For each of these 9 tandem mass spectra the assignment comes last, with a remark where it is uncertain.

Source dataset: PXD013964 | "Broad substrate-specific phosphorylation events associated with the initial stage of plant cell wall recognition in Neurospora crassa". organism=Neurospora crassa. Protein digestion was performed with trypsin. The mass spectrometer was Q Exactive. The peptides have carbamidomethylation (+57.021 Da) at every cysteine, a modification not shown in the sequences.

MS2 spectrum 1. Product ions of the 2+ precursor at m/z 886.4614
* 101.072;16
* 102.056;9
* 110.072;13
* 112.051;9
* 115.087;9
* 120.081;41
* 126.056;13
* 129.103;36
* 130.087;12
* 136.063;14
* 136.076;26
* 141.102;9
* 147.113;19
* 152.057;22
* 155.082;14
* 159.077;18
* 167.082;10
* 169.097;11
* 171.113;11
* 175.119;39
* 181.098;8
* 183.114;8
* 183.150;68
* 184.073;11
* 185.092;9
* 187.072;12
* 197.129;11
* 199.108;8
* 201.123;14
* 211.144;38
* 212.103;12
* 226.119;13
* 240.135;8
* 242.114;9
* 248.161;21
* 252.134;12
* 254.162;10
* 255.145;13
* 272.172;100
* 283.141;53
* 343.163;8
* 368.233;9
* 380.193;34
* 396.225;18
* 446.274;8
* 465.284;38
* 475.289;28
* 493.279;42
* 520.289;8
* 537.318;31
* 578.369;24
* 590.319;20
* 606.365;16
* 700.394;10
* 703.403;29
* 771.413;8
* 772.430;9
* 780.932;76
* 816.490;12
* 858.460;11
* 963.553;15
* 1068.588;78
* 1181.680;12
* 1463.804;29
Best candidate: LPPGQLPLSAYPVS[Phospho]PR
Match confidence: very high, 98%
Could also be: -
Error: +0.7 ppm | Share of listed intensity explained: 66% | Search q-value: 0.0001 | Taxon: Neurospora crassa
Identified fragments: 175.119 = y1, 272.172 = y2, 211.144 = b2, 493.279 = b5, 606.365 = b6, 703.403 = b7, 816.490 = b8, 254.162 = y2-H2O, 255.145 = y2-NH3, 537.318 = y5-H3PO4, 771.413 = y7-H3PO4, 858.460 = y8-H3PO4, 1068.588 = y10-H3PO4, 1181.680 = y11-H3PO4, 1463.804 = y14-H3PO4, 780.932 = y15-H3PO4^2, 183.150 = a2, 465.284 = a5, 578.369 = a6, 155.082 = internal PG, 159.077 = internal SA, 183.114 = internal LS-H2O, 197.129 = internal PV, 201.123 = internal LS, 252.134 = internal PPG, 283.141 = internal PGQ, 380.193 = internal PPGQ, 396.225 = internal PGQL, 101.072 = Imm-Q, 136.076 = Imm-Y

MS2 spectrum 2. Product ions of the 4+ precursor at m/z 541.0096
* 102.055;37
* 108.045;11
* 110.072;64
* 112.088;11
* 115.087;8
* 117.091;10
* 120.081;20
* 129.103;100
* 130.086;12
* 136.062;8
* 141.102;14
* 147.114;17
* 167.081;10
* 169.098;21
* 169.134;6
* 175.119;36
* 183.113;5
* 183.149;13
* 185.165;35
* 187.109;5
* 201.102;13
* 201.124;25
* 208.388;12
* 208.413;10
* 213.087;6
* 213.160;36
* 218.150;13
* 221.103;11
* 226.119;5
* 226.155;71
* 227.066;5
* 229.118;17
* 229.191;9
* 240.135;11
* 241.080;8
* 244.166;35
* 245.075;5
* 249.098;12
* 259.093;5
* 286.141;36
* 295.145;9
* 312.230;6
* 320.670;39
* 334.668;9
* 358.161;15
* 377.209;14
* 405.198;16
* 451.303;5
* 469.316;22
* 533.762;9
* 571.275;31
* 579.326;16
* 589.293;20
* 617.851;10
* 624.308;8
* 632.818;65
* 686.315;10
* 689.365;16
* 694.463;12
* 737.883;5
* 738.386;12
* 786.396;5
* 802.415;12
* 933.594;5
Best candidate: EHRPS[Phospho]PISTERPDKFER
Match confidence: high, 90%
Could also be: -
Error: -0.9 ppm | Share of listed intensity explained: 28% | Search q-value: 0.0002 | Taxon: Neurospora crassa
Identified fragments: 175.119 = y1, 226.119 = y3^2, 579.326 = y4, 632.818 = y10^2, 689.365 = y11^2, 737.883 = y12^2, 624.308 = y10-NH3^2, 249.098 = b2-H2O, 405.198 = b3-H2O, 295.145 = b5-H3PO4^2, 102.055 = a1, 110.072 = Imm-H, 112.088 = Imm-R-NH3, 120.081 = Imm-F

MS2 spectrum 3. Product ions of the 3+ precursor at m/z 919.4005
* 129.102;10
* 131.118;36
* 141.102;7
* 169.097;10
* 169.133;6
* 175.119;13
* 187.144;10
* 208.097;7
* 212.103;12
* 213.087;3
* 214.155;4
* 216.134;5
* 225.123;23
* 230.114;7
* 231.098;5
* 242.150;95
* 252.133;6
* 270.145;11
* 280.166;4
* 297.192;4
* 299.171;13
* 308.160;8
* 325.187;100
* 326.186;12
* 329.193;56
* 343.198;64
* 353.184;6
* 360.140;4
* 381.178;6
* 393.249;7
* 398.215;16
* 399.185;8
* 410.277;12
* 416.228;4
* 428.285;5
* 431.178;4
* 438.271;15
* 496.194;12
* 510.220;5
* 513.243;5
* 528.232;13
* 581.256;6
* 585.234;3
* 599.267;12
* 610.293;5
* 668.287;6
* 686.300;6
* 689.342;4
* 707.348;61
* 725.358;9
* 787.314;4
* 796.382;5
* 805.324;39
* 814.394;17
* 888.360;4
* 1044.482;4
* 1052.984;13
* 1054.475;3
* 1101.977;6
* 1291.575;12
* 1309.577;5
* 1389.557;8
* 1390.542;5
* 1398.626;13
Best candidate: LQTIPATEEASKPSGMET[Phospho]PPDS[Phospho]PGR
Match confidence: moderate, 75%
Could also be: LQTIPATEEAS[Phospho]KPSGMETPPDS[Phospho]PGR - very low, 5%; another sequence or form - very low, 20%
The fragments leave the site open.
Taxon: Neurospora crassa
Identified fragments (top candidate): 175.119 = y1, 329.193 = y3, 496.194 = y4, 805.324 = y7, 242.150 = b2, 343.198 = b3, 398.215 = y4-H3PO4, 513.243 = y5-H3PO4, 610.293 = y6-H3PO4, 707.348 = y7-H3PO4, 787.314 = y7-H2O, 888.360 = y8-H3PO4, 1389.557 = y13-H3PO4, 1101.977 = y21-H3PO4^2, 225.123 = b2-NH3, 325.187 = b3-H2O, 438.271 = b4-H2O, 214.155 = a2, 141.102 = internal PA-CO, 169.097 = internal PA, 212.103 = internal QT-H2O, 213.087 = internal PD, 216.134 = internal SK, 230.114 = internal QT, 231.098 = internal TE, 252.133 = internal PAT-H2O, 270.145 = internal PAT, 360.140 = internal TEE, 399.185 = internal PATE, 431.178 = internal ATEE, 528.232 = internal PATEE, 599.267 = internal PATEEA

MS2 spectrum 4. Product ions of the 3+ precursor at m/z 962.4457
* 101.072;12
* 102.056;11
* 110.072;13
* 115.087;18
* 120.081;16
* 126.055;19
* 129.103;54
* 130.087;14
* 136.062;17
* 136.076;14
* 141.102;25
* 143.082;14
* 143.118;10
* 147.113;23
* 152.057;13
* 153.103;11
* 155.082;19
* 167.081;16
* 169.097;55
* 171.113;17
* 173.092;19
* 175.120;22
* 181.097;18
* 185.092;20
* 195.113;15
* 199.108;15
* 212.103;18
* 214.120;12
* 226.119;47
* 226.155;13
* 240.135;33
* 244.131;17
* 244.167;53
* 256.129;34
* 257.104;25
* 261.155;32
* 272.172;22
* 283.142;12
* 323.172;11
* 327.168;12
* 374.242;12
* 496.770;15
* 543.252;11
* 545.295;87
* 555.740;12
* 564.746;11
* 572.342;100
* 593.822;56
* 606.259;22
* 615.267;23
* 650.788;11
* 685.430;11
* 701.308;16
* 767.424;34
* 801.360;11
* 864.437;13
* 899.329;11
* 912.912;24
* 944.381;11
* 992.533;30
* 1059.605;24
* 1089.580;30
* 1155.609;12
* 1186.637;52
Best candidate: SPAAGQDSTETTTATAAAGAS[Phospho]SDALPTLNK
Match confidence: very low, 30%
Could also be: SPAAGQDSTETTTATAAAGASS[Phospho]DALPTLNK - very low, 25%; SPAAGQDS[Phospho]TETTTATAAAGASSDALPTLNK - very low, 10%; SPAAGQDSTET[Phospho]TTATAAAGASSDALPTLNK - very low, 5%; another sequence or form - very low, 30%
The fragments leave the site open.
Identified fragments (top candidate): 147.113 = y1, 261.155 = y2, 374.242 = y3, 572.342 = y5, 685.430 = y6, 185.092 = b2, 256.129 = b3, 327.168 = b4, 944.381 = b10, 129.103 = y1-H2O, 130.087 = y1-NH3, 244.131 = y2-NH3, 1155.609 = y12-H3PO4, 167.081 = b2-H2O, 214.120 = internal AAA, 240.135 = internal PAA, 101.072 = Imm-Q, 102.056 = Imm-E

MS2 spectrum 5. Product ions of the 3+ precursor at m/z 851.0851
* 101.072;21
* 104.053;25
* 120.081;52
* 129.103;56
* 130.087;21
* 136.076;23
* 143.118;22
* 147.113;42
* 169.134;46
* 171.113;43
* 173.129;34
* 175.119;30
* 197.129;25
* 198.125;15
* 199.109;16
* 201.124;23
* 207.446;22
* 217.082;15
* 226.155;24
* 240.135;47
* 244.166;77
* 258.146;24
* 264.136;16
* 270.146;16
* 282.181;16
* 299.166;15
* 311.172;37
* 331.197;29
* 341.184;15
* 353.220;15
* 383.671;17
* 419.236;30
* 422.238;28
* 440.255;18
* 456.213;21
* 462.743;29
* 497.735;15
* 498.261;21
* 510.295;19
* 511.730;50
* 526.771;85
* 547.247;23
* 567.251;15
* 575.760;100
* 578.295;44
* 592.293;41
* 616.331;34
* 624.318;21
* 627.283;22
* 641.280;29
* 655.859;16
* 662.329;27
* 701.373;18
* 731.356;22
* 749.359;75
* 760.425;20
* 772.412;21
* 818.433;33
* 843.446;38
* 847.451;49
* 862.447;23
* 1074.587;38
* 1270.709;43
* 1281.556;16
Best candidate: RRQS[Phospho]SAAGQAGMPVNLSGTGLTSPK
Match confidence: low, 50%
Could also be: RRQSS[Phospho]AAGQAGMPVNLSGTGLTSPK - low, 50%
The fragments leave the site open.
Taxon: Neurospora crassa
Identified fragments (top candidate): 147.113 = y1, 244.166 = y2, 331.197 = y3, 760.425 = y8, 847.451 = y9, 1074.587 = y11, 1270.709 = y13, 701.373 = y14^2, 383.671 = b6^2, 511.730 = b9^2, 547.247 = b10^2, 575.760 = b11^2, 1281.556 = b12, 641.280 = b12^2, 129.103 = y1-H2O, 130.087 = y1-NH3, 226.155 = y2-H2O, 510.295 = b4-H3PO4, 299.166 = b5-H3PO4^2, 462.743 = b9-H3PO4^2, 498.261 = b10-H3PO4^2, 526.771 = b11-H3PO4^2, 567.251 = b11-NH3^2, 592.293 = b12-H3PO4^2, 818.433 = precursor-H3PO4^3, 143.118 = internal GL-CO, 169.134 = internal PV-CO, 171.113 = internal GL, 173.129 = internal LS-CO, 197.129 = internal PV, 201.124 = internal LS, 240.135 = internal LSG-H2O, 258.146 = internal LSG, 311.172 = internal PVN, 101.072 = Imm-Q, 104.053 = Imm-M

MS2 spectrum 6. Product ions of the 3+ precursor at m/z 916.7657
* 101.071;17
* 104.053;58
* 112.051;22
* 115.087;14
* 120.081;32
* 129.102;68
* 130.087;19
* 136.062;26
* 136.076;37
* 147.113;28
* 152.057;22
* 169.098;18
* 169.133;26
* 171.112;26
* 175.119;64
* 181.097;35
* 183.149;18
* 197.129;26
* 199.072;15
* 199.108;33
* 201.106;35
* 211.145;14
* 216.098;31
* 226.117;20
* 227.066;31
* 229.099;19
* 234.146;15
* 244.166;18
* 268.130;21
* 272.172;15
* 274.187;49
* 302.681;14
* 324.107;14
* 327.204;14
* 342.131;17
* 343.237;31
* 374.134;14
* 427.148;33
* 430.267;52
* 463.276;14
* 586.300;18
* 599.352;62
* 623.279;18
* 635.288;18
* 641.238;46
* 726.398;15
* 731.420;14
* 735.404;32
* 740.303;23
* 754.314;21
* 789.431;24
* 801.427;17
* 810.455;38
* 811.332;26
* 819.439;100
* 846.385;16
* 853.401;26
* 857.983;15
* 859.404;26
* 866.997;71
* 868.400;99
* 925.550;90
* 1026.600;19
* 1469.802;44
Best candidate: MPPSQSGS[Phospho]PGSSVPTSSATPTKPVEVR
Match confidence: low, 40%
Could also be: MPPSQS[Phospho]GSPGSSVPTSSATPTKPVEVR - very low, 20%; MPPSQSGSPGSS[Phospho]VPTSSATPTKPVEVR - very low, 15%; MPPS[Phospho]QSGSPGSSVPTSSATPTKPVEVR - very low, 10%; another sequence or form - very low, 15%
The fragments leave the site open.
Taxon: Neurospora crassa
Identified fragments (top candidate): 175.119 = y1, 274.187 = y2, 599.352 = y5, 925.550 = y8, 463.276 = y8^2, 1026.600 = y9, 1469.802 = y14, 735.404 = y14^2, 229.099 = b2, 726.398 = y14-H2O^2, 819.439 = y16-H2O^2, 754.314 = b8-H3PO4, 201.106 = a2, 327.204 = internal PTK, 101.071 = Imm-Q, 104.053 = Imm-M

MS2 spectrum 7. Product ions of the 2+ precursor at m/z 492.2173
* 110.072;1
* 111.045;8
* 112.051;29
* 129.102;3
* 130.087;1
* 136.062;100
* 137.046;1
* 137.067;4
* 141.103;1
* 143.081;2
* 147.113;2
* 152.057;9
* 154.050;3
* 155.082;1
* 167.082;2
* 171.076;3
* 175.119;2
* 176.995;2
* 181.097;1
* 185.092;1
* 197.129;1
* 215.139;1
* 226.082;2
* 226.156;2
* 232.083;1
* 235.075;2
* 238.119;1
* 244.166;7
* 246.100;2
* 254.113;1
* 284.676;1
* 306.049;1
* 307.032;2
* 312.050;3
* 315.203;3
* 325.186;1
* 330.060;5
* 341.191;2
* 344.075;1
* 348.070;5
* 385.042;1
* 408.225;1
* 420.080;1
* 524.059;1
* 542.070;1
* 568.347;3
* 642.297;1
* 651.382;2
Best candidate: SM[Oxidation]T[Phospho]PGVAPK
Match confidence: high, 90%
Could also be: -
Error: +0.6 ppm | Share of listed intensity explained: 14% | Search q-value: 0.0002 | Taxon: Neurospora crassa
Identified fragments: 147.113 = y1, 244.166 = y2, 315.203 = y3, 568.347 = y6, 284.676 = y6^2, 235.075 = b2, 129.102 = y1-H2O, 130.087 = y1-NH3, 226.156 = y2-H2O, 651.382 = y7-H3PO4, 171.076 = b2-CH4SO, 642.297 = b7-H3PO4

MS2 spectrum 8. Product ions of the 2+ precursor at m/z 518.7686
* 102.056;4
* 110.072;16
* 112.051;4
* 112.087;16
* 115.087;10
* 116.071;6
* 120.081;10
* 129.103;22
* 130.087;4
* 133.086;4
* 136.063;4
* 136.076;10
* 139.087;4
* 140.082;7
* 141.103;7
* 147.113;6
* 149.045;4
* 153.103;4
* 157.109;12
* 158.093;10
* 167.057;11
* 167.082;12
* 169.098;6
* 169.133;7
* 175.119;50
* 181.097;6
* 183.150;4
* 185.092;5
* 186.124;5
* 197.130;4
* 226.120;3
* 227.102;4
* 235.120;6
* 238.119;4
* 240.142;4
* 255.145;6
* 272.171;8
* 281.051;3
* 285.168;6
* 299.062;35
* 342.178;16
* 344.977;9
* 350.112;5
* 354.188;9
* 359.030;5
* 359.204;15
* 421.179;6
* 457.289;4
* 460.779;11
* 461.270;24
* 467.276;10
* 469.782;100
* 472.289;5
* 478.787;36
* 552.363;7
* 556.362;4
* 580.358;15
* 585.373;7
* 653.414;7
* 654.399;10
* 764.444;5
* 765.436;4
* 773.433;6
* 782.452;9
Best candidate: RQS[Phospho]LLPSR
Match confidence: very high, 99%
Could also be: -
Error: +0.0 ppm | Share of listed intensity explained: 43% | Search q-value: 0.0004 | Taxon: Neurospora crassa
Identified fragments: 175.119 = y1, 359.204 = y3, 472.289 = y4, 585.373 = y5, 285.168 = b2, 157.109 = y1-H2O, 158.093 = y1-NH3, 342.178 = y3-NH3, 654.399 = y6-H3PO4, 782.452 = y7-H3PO4, 354.188 = b3-H3PO4, 467.276 = b4-H3PO4, 580.358 = b5-H3PO4, 764.444 = b7-H3PO4, 469.782 = precursor-H3PO4^2, 112.087 = Imm-R-NH3

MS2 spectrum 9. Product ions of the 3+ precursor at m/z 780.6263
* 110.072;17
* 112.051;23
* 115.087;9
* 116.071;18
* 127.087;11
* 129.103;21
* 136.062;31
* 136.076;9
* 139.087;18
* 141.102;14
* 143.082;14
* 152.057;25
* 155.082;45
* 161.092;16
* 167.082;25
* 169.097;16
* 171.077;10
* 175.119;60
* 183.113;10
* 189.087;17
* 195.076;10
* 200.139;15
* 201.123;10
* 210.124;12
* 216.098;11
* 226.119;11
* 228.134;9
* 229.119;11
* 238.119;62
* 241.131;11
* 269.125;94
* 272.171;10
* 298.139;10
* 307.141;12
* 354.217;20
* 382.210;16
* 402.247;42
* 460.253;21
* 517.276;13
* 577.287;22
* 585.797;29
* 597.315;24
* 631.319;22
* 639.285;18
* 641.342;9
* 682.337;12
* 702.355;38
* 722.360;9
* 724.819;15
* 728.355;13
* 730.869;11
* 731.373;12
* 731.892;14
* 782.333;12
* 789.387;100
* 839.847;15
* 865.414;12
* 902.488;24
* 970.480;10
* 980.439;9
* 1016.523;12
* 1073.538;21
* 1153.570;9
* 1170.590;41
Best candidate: LDS[Phospho]PADDGNS[Phospho]EVDHMHGVER
Match confidence: very high, 99%
Could also be: -
Error: +0.3 ppm | Share of listed intensity explained: 19% | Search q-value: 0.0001 | Taxon: Neurospora crassa
Identified fragments: 175.119 = y1, 460.253 = y4, 597.315 = y5, 728.355 = y6, 865.414 = y7, 980.439 = y8, 229.119 = b2, 639.285 = y11-H3PO4^2, 724.819 = y13-H3PO4^2, 782.333 = y14-H3PO4^2, 839.847 = y15-H3PO4^2, 298.139 = b3-H3PO4, 201.123 = a2, 110.072 = Imm-H